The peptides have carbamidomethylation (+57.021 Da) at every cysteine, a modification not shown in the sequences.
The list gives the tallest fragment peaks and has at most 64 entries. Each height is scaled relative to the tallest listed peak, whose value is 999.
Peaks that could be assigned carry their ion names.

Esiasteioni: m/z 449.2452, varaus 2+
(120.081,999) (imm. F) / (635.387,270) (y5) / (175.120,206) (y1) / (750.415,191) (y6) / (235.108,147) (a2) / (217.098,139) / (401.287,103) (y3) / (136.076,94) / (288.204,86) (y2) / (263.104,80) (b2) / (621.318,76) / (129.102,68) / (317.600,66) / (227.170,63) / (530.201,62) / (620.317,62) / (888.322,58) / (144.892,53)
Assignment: FDSFLLR (confidence 0.99)
Error: +0.3 ppm
Share of listed intensity explained: 74%
Bond coverage: 5 of 6
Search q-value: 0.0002
Cleavage: one end was not made by the enzyme

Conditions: The sample analysed here came from Homo sapiens. The sample: material: urine; method: Orbitrap Exploris 480, FAIMS 3 compensation voltages, 180 min gradient. The proteins underwent trypsin digestion. How were the ions fragmented? By HCD.